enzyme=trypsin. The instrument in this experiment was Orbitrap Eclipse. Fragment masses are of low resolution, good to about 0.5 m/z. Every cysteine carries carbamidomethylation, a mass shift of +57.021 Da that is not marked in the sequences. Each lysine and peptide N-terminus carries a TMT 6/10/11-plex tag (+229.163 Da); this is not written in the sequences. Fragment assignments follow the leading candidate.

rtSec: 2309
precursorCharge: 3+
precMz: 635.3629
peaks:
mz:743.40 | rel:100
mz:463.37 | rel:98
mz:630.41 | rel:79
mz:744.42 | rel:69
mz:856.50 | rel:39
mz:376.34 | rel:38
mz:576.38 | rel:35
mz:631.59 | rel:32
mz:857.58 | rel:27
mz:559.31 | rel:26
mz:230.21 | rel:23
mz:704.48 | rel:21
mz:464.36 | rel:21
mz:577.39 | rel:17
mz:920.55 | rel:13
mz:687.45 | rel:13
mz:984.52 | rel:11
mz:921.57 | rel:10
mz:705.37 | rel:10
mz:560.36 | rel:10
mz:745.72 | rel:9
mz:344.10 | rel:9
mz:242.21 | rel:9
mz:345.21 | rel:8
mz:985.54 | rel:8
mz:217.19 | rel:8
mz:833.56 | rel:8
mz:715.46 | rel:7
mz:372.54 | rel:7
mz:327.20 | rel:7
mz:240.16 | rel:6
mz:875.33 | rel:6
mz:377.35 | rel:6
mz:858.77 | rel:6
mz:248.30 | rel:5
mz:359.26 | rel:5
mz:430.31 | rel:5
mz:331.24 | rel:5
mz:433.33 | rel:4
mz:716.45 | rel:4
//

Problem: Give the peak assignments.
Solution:
376.34 → y1
463.37 → y2
576.38 → y3
704.48 → y4
833.56 → y5
920.55 → y6
359.26 → b1
430.31 → b2
559.31 → b3
630.41 → b4
743.40 → b5
856.50 → b6
984.52 → b7
687.45 → y4-NH3
331.24 → a1
715.46 → a5
377.35 → y1 iso1
464.36 → y2 iso1
560.36 → b3 iso1
577.39 → y3 iso1
631.59 → b4 iso1
705.37 → y4 iso1
857.58 → b6 iso1
985.54 → b7 iso1

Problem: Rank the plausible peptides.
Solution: EAEALIQSEQLSK
Confidence: very strong, 99%

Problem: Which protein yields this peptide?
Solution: Antiviral innate immune response effector IFIT1 (Ifit1, Q64282), residues 77 to 89 (shared; other genes: 2).